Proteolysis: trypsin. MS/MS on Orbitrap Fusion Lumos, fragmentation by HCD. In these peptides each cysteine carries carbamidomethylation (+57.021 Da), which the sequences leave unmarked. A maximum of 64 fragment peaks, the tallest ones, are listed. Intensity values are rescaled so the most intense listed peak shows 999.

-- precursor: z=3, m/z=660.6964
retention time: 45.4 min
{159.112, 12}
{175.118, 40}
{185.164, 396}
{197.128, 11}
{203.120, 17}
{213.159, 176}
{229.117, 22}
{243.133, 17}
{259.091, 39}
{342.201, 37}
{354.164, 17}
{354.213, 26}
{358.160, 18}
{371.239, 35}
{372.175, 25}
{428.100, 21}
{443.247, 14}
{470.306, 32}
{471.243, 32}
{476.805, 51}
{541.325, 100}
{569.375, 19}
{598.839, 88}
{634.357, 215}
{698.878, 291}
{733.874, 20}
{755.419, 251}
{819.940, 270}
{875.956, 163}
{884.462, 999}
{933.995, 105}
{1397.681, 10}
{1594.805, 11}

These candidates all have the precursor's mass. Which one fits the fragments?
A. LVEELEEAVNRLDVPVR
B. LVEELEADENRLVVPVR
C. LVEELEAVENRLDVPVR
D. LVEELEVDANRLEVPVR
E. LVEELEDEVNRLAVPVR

Choose B, LVEELEADENRLVVPVR. Compare the matched b and y ions: 12 for A, 16 for B, 13 for C, 12 for D and 12 for E.

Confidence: high, 99%
Ions assigned:
175.118  y1
185.164  a2
197.128  int VP
213.159  b2
229.117  int VE
243.133  int EL
259.091  int EE
342.201  b3
354.164  int EEL-H2O
354.213  y3-NH3
358.160  int VEE
371.239  y3
372.175  int EEL
443.247  a4
470.306  y4
471.243  b4
476.805  y8²⁺
541.325  y9²⁺
569.375  y5
598.839  y10²⁺
634.357  y11²⁺
698.878  y12²⁺
755.419  y13²⁺
819.940  y14²⁺
875.956  y15-NH3²⁺
884.462  y15²⁺
933.995  y16²⁺